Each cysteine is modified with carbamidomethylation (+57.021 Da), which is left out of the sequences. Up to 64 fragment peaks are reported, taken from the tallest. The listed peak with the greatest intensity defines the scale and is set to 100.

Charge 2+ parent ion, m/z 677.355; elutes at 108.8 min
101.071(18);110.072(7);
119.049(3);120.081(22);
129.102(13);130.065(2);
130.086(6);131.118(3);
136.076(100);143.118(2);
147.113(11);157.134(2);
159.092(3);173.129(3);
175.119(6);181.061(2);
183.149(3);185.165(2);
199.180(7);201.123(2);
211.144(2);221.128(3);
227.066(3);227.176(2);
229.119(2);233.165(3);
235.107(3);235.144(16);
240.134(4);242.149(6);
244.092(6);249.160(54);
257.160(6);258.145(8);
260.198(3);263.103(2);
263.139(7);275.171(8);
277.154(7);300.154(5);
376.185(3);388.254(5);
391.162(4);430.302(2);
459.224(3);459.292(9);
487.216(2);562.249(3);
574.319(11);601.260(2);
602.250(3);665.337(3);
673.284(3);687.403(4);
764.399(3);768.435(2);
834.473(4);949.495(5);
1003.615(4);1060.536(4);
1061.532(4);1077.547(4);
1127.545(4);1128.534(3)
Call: YIQDFIDALQK (0.99)
Backbone bonds with an ion: 9 of 10
Fragment ions: y1 = 147.113 | y2 = 275.171 | y3 = 388.254 | y4 = 459.292 | y5 = 574.319 | y6 = 687.403 | y7 = 834.473 | y8 = 949.495 | y9 = 1077.547 | b2 = 277.154 | y1-H2O = 129.102 | y1-NH3 = 130.086 | y2-H2O = 257.160 | y2-NH3 = 258.145 | y9-NH3 = 1060.536 | b9-H2O = 1061.532 | a2 = 249.160 | int(ID-CO) = 201.123 | int(ID) = 229.119 | int(DF-CO) = 235.107 | int(IQ) = 242.149 | int(QD) = 244.092 | int(DF) = 263.103 | int(IDA) = 300.154 | int(DFI) = 376.185 | int(QDF) = 391.162 | immonium Q = 101.071 | immonium F = 120.081 | immonium Y = 136.076

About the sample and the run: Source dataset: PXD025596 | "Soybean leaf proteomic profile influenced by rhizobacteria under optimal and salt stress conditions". This one is from Glycine max. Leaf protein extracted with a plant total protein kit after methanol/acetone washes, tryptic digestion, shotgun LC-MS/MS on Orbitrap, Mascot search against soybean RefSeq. Recorded for this sample: material: leaf; setting: growth chamber, vermiculite; time: 28 days after planting. Digestion: trypsin. Acquisition instrument: Q Exactive HF.